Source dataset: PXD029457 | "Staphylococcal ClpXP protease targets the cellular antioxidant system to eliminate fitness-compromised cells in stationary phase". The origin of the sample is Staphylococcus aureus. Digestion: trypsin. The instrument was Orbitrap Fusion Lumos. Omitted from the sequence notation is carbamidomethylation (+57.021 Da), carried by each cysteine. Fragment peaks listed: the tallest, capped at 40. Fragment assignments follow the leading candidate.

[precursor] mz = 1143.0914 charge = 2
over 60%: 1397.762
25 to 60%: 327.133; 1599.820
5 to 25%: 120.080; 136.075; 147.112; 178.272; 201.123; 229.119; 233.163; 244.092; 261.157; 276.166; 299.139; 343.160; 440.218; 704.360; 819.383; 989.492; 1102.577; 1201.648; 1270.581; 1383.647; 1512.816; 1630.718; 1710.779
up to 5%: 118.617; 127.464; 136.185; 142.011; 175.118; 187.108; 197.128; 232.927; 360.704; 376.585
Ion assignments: 175.12 y1 | 276.17 y2 | 704.36 y6 | 819.38 y7 | 989.49 y9 | 1102.58 y10 | 1201.65 y11 | 1397.76 y13 | 1599.82 y15 | 327.13 b2 | 440.22 b3 | 299.14 a2 | 187.11 int VS | 197.13 int PV | 201.12 int ID-28 | 229.12 int ID | 233.16 int LF-28 | 261.16 int LF | 120.08 immonium F | 136.08 immonium Y
Peptide matches:
#1 YYLFVSDPVVIGIDAIEDTR: high
Modifications: none
Monoisotopic mass: 2284.1627 Da
Error: +2.4 ppm
From protein: Mechanosensitive ion channel (kefA, X5DXG8)
Location: 223-242
Neutral mass: 2284.168 Da
Order taken from the database: F4-V5, S6-D7, P8-V9, G12-I13, A15-D18